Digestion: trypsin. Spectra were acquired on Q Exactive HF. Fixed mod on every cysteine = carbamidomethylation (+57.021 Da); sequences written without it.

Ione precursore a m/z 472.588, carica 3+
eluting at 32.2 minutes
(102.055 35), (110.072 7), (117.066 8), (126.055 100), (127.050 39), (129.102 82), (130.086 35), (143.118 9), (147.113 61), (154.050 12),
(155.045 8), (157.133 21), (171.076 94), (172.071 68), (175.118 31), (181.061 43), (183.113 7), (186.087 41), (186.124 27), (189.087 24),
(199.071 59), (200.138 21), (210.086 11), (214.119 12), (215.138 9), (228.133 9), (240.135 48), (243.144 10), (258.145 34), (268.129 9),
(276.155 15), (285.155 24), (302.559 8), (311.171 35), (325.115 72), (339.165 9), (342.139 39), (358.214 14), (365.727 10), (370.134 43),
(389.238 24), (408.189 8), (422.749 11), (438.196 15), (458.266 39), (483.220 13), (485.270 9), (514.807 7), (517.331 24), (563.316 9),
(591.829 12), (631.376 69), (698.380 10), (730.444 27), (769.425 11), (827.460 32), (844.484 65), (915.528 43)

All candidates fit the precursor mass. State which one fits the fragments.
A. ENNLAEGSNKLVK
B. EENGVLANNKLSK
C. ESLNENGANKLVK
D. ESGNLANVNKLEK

Result: D, ESGNLANVNKLEK. Per candidate, the matched b and y ions number 1 for A, 1 for B, 1 for C and 12 for D.

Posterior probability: 99%
Fragment annotation: 102.055 a1; 129.102 y1-H2O; 130.086 y1-NH3; 147.113 y1; 172.071 internal-GN; 186.087 internal-AN; 186.124 internal-NV-CO; 189.087 a2; 199.071 b2-H2O; 200.138 internal-NL-CO; 214.119 internal-NV; 228.133 internal-NL; 243.144 internal-NK; 258.145 y2-H2O; 276.155 y2; 285.155 internal-GNL; 365.727 y6^2; 370.134 b4-H2O; 389.238 y3; 422.749 y7^2; 458.266 y8^2; 483.220 b5-H2O; 485.270 internal-NKLE; 514.807 y9^2; 517.331 y4; 563.316 y10-NH3^2; 591.829 y11-NH3^2; 631.376 y5; 730.444 y6; 827.460 y7-NH3; 844.484 y7; 915.528 y8